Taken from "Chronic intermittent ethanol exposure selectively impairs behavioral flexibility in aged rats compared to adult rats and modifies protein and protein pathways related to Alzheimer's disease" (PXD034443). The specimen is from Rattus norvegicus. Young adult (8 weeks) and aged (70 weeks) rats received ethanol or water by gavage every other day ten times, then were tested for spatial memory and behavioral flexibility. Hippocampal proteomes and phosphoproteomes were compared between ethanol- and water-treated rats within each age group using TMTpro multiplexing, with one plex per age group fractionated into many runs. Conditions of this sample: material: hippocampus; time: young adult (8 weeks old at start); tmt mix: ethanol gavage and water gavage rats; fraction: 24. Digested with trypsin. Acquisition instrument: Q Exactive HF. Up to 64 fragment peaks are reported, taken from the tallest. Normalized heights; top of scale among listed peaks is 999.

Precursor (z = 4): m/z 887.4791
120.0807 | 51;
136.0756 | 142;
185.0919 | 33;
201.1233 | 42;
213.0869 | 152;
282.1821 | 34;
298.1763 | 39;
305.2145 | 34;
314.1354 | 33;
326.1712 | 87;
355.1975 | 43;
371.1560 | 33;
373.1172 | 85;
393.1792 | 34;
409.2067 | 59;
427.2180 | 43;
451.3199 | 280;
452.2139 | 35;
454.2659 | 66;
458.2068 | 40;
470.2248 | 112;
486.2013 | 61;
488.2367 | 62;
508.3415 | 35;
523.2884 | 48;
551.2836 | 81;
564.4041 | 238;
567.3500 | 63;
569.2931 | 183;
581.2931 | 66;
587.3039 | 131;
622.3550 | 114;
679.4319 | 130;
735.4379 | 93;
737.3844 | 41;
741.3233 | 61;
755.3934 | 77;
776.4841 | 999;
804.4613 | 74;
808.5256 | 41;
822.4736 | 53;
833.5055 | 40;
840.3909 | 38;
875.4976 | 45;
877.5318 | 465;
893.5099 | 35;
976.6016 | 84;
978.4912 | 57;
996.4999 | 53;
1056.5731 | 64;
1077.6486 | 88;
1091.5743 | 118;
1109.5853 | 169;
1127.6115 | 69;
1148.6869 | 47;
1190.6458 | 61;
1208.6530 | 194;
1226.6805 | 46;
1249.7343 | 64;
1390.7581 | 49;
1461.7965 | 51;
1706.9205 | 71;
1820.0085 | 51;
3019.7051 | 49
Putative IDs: {"VGTETVPAPGSLVISAYAVC(cam)PDITATVTPDLK(tmtpro)": "90%"}
Mods: carbamidomethylation on C20 and a TMTpro tag on K32 | Calculated monoisotopic mass: 3545.8863 Da | Cleavages seen: 15 of 31 | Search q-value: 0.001 | Protein match: Phosphoribosylformylglycinamidine synthase (Pfas, D4AB17) | Residues: 811-842 | Stretches of unproven order: V1-T5, P7-A8, P9-S11, I14-I23
Fragment assignments: 136.0756 [imm. Y] | 185.0919 [int. PD-28] | 201.1233 [int. TV] | 213.0869 [int. PD] | 298.1763 [int. TVP] | 305.2145 [whole tag] | 314.1354 [int. TPD] | 326.1712 [int. PDI] | 355.1975 [int. PGSL] | 373.1172 [int. C(cam)PD] | 393.1792 [int. SAYA] | 427.2180 [int. ETVP] | 451.3199 [y1] | 454.2659 [int. PGSLV] | 470.2248 [b5-18] | 486.2013 [int. C(cam)PDI] | 488.2367 [b5] | 523.2884 [int. PAPGSL] | 564.4041 [y2] | 567.3500 [int. PGSLVI] | 569.2931 [b6-18] | 587.3039 [b6] | 679.4319 [y3] | 737.3844 [b8-18] | 755.3934 [b8] | 776.4841 [y4] | 877.5318 [y5] | 976.6016 [y6] | 978.4912 [b11-18] | 996.4999 [b11] | 1077.6486 [y7] | 1091.5743 [b12-18] | 1109.5853 [b12] | 1148.6869 [y8] | 1190.6458 [b13-18] | 1208.6530 [b13] | 1249.7343 [y9] | 1390.7581 [b15-18] | 1461.7965 [b16-18]